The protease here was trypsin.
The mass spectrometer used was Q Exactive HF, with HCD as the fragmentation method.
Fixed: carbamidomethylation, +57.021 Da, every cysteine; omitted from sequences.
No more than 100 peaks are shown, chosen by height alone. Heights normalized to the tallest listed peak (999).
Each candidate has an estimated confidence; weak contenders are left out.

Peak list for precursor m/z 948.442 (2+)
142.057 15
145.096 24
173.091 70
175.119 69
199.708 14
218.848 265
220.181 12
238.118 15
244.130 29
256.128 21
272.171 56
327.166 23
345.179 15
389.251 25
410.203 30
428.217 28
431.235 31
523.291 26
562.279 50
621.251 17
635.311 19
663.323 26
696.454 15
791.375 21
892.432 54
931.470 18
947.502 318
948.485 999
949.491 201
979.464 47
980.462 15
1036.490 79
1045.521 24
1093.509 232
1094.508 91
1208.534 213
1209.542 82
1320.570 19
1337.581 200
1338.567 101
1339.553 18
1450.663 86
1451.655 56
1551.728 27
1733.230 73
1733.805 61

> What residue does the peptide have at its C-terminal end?
Arginine (R).

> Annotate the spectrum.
[(145.096, "a2"), (173.091, "b2"), (175.119, "y1"), (244.130, "b3"), (327.166, "b4-H2O"), (345.179, "b4"), (428.217, "b5-H2O"), (431.235, "y3"), (562.279, "y4"), (663.323, "y5"), (791.375, "y6"), (892.432, "y7"), (979.464, "y8"), (980.462, "y8 13C"), (1036.490, "y9"), (1093.509, "y10"), (1094.508, "y10 13C"), (1208.534, "y11"), (1209.542, "y11 13C"), (1320.570, "y12-NH3"), (1337.581, "y12"), (1450.663, "y13"), (1451.655, "y13 13C"), (1551.728, "y14")]

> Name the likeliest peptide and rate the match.
1. TAATTLEDGGSTQTMQQR | very high

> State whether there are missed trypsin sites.
None were missed.

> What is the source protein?
LD05679p (Lipt1, Q8SX78), residues 263 to 280.